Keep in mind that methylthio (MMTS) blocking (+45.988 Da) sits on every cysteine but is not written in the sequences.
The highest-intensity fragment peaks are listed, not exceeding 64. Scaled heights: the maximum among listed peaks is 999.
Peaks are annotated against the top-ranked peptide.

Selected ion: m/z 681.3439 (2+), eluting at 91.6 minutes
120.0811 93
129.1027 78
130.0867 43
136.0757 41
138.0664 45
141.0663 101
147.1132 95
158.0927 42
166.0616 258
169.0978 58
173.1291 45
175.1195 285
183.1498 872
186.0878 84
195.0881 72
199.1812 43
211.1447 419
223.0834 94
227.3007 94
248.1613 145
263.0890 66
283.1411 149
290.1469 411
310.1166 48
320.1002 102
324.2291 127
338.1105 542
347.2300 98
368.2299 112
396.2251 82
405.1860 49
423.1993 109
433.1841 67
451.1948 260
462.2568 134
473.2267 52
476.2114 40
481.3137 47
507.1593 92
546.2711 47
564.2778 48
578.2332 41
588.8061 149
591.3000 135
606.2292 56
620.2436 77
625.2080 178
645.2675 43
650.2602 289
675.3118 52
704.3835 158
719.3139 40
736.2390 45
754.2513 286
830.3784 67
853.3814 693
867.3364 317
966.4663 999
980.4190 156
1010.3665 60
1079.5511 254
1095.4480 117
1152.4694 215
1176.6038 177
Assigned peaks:
ion	m/z
y1	147.1132
y2	248.1613
y3	347.2300
y4	462.2568
y5	591.3000
y6	704.3835
y7	853.3814
y8	966.4663
y9	1079.5511
y10	1176.6038
y10²⁺	588.8061
b3	186.0878
b4	283.1411
b5	396.2251
y1-H2O	129.1027
y1-NH3	130.0867
a3	158.0927
a5	368.2299
internal-PIL	324.2291
internal-PILC	473.2267
internal-CIED	507.1593
Sequence: GGAPILCIEDVTK
Posterior probability: 99%
Chemical formula: C58H100N14O19S2; Monoisotopic mass: 1360.6731 Da; Error: +0.1 ppm; Share of listed intensity explained: 38%; Bonds covered: 10 of 12; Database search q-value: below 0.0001

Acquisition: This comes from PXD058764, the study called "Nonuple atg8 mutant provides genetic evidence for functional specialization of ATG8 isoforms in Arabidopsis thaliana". Organism: Arabidopsis thaliana. Digested with trypsin. Spectra from Orbitrap Exploris 480, fragmentation method HCD.